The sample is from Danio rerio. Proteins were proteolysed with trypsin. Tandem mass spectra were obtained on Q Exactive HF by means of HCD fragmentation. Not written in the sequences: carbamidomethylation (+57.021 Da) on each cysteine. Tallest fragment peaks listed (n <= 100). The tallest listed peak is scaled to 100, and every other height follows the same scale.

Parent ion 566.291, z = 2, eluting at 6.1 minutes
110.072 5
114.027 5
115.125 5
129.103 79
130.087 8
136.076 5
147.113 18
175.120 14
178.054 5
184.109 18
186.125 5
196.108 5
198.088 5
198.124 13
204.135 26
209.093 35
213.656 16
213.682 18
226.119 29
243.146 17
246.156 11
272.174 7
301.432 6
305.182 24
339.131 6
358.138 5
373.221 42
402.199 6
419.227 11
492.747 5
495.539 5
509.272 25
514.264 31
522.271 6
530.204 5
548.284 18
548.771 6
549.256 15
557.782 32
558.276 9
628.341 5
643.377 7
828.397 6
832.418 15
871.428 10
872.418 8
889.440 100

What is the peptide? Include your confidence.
{"NKGGNELNTGK": 0.99}

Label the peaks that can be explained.
129.103  y1-H2O
130.087  y1-NH3
147.113  y1
186.125  y2-H2O
204.135  y2
226.119  b2-NH3
243.146  b2
272.174  a3
305.182  y3
358.138  internal GGNE
402.199  y4-NH3
419.227  y4
509.272  y10^2
557.782  p-NH3^2
832.418  y8
871.428  y9-H2O
872.418  y9-NH3
889.440  y9

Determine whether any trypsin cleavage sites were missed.
No cut occurred after K2, so the count is 1.

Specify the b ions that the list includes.
b2.

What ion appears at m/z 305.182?
mz=305.182; ion=y3; description=the last 3 residues (TGK), charge 1+